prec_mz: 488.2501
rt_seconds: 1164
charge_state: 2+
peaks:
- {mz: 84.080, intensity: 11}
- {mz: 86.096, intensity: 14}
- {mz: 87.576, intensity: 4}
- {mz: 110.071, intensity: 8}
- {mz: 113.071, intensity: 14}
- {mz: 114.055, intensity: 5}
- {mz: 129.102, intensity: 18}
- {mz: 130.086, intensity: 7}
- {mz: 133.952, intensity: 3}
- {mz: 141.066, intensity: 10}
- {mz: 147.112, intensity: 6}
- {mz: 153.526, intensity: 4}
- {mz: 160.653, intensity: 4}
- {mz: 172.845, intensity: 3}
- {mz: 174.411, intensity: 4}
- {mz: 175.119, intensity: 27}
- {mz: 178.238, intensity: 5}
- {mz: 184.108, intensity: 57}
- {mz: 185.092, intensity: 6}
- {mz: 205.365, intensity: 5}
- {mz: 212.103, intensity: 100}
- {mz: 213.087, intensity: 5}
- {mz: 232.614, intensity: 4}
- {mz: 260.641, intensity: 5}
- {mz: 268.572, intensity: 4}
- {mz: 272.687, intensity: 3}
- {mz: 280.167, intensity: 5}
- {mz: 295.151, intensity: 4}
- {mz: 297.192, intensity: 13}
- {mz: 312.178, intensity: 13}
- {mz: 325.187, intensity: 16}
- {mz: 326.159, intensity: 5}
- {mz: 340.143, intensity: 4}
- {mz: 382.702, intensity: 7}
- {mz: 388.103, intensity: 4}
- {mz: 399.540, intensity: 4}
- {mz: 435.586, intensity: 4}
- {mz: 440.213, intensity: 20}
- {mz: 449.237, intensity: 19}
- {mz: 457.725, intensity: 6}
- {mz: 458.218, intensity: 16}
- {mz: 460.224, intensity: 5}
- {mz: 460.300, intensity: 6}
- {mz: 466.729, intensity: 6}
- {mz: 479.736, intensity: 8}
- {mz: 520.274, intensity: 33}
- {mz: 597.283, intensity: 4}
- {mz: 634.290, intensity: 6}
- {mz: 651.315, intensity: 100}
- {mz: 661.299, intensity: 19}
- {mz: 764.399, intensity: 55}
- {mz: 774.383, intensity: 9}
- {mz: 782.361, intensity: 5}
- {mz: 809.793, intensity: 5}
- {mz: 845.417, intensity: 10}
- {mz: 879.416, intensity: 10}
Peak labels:
175.119	y1 +R
312.178	y2 +H
449.237	y3 +H
520.274	y4 +A
260.641	y4 2+
651.315	y5 +M
326.159	y5 2+
764.399	y6 +I
382.702	y6 2+
141.066	b1 +[+26.0157]-N
212.103	b2 +A
325.187	b3 +I
295.151	y2-NH3
634.290	y5-NH3
113.071	a1
184.108	a2
297.192	a3
479.736	parent-NH3 2+
340.143	int(MAH)
86.096	immonium L/I
110.071	immonium H
Candidates, best first:
#1 [+26.0157]-NAIMAHHR: 0.90
Modified residues: an acetaldehyde adduct on the N-terminus; Calculated monoisotopic mass: 974.4869 Da; Mass error: -1.2 ppm; Matched intensity: 69%; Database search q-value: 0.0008; Protein: Small ribosomal subunit protein uS8 (rpsH, A0A0S3UJH9); Protein positions: 14-21; Protein's organism: Prevotella intermedia; Neutral mass: 974.486 Da; Residues whose order the peaks leave open: none

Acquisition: Biological source: Prevotella intermedia ATCC 25611 = DSM 20706. For digestion, trypsin was used. Spectra were acquired on Orbitrap Fusion Lumos.